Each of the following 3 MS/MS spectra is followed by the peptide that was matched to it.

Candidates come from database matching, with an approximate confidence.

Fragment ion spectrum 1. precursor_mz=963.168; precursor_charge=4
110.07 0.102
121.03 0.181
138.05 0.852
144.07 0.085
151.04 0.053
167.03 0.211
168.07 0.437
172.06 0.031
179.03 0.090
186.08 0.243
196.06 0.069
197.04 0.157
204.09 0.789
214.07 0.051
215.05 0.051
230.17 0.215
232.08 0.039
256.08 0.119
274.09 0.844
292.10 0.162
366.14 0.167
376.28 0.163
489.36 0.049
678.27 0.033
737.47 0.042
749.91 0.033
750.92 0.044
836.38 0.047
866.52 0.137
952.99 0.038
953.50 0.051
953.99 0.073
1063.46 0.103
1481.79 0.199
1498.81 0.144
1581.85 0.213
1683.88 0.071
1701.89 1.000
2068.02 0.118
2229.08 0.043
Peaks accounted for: 138.05 HexNAc fragment oxonium, 144.07 HexNAc fragment oxonium, 168.07 HexNAc-2H2O oxonium, 186.08 HexNAc-H2O oxonium, 204.09 HexNAc oxonium, 230.17 whole tag, 274.09 NeuAc-H2O oxonium, 292.10 NeuAc oxonium, 366.14 HexHexNAc oxonium, 376.28 y1, 489.36 y2, 737.47 y4, 749.91 Y0 2+, 866.52 y5, 952.99 Y2 2+, 953.50 Y2 2+ M+1, 1498.81 Y0, 1701.89 Y1, 2229.08 Y4
Proposed peptide: (+229.16)-NSSDETFLK(+229.16) with an N-glycan of about 2351 Da, composition not settled (prob. 0.90)

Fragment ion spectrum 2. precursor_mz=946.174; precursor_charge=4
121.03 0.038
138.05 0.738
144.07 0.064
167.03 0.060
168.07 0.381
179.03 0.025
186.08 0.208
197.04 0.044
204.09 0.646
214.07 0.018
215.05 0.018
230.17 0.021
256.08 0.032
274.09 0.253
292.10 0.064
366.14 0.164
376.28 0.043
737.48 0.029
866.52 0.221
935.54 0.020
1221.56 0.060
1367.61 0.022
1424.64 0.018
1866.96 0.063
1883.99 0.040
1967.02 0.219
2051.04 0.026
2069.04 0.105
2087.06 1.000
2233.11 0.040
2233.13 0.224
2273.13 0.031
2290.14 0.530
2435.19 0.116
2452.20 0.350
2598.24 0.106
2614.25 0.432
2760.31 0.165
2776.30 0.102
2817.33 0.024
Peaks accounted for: 138.05 HexNAc fragment oxonium, 144.07 HexNAc fragment oxonium, 168.07 HexNAc-2H2O oxonium, 186.08 HexNAc-H2O oxonium, 204.09 HexNAc oxonium, 230.17 whole tag, 274.09 NeuAc-H2O oxonium, 292.10 NeuAc oxonium, 366.14 HexHexNAc oxonium, 376.28 y1, 737.48 y4, 866.52 y5, 1883.99 Y0, 2087.06 Y1, 2233.13 Y1+Fuc, 2290.14 Y2, 2452.20 Y3, 2614.25 Y4, 2776.30 Y5
Proposed peptide: (+229.16)-NDRN(+1897.68)SSDETFLK(+229.16) (prob. 0.90)
Explained intensity: 82%

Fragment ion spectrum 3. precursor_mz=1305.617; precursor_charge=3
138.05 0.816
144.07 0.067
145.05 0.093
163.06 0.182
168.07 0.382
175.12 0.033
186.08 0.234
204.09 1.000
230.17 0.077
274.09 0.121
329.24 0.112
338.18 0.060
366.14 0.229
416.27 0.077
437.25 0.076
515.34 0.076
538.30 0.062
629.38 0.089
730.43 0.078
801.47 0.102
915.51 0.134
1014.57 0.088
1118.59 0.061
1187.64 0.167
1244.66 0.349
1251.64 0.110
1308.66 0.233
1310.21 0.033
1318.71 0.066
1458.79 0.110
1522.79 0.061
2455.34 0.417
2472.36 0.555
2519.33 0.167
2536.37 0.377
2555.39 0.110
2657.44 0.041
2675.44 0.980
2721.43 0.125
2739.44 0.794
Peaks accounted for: 138.05 HexNAc fragment oxonium, 144.07 HexNAc fragment oxonium, 168.07 HexNAc-2H2O oxonium, 175.12 y1, 186.08 HexNAc-H2O oxonium, 204.09 HexNAc oxonium, 230.17 whole tag, 329.24 b1, 338.18 y2, 366.14 HexHexNAc oxonium, 416.27 b2, 437.25 y3, 515.34 b3, 538.30 y4, 629.38 b4, 730.43 b5, 801.47 b6, 915.51 b7, 1014.57 b8, 1187.64 y10-CH4SO, 1244.66 y11-CH4SO, 1251.64 y10, 1308.66 y11, 1458.79 y13-CH4SO, 1522.79 y13, 2536.37 Y0, 2739.44 Y1
Proposed peptide: (+229.16)-VSVNTAN(+1378.48)VTLGPQLM(+15.99)EVTVYR (prob. 0.90)
Explained intensity: 67%

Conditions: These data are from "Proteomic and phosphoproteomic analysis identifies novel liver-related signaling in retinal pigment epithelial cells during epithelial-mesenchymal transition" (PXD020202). Species: Homo sapiens. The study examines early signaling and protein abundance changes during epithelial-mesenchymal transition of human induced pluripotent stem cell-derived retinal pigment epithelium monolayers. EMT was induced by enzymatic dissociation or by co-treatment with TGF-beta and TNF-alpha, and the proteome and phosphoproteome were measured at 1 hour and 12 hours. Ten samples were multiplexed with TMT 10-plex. Cleaved with trypsin. MS/MS acquired on Q Exactive. The peak lists were processed by MaxQuant, which moves fragments of known charge to their 1+ m/z.